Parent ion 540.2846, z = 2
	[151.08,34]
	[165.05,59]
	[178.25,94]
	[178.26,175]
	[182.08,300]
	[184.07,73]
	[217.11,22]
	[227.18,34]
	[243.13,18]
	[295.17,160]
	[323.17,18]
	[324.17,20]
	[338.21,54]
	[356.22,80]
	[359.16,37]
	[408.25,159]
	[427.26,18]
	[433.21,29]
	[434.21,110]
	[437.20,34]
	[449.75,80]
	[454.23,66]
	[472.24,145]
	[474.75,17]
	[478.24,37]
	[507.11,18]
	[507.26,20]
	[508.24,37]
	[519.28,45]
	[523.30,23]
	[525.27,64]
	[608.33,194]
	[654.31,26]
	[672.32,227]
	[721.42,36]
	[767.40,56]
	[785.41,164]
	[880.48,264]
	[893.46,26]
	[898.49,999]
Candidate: SVGDLAELLY
Certainty: high, 99%
Modifications: none; Monoisotopic mass: 1078.5546 Da; Intensity explained: 78%; Cleavages seen: 6 of 9; Source protein: CASP8 and FADD-like apoptosis regulator (CFLAR, O15519); Neutral mass: 1078.555 Da; Order taken from the database: S1-V2, G3-D4, A6-E7
Marked peaks:
182.08 y1
227.18 int. LL
243.13 int. EL
295.17 y2
338.21 int. ELL-H2O
356.22 int. ELL
359.16 b4
408.25 y3
427.26 int. LAEL
454.23 b5-H2O
472.24 b5
519.28 y4-H2O
525.27 b6-H2O
608.33 y5
654.31 b7-H2O
672.32 b7
721.42 y6
767.40 b8-H2O
785.41 b8
880.48 b9-H2O
893.46 y8
898.49 b9

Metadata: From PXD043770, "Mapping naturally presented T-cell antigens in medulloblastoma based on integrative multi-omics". The analysed material came from Homo sapiens. Conditions of this sample: material: brain tumor tissue; clinical group: medulloblastoma; extract: HLA class I immunoprecipitation (W6/32). Measurement was carried out with no protease digestion. Instrument = Orbitrap Fusion Lumos; fragmentation = CID.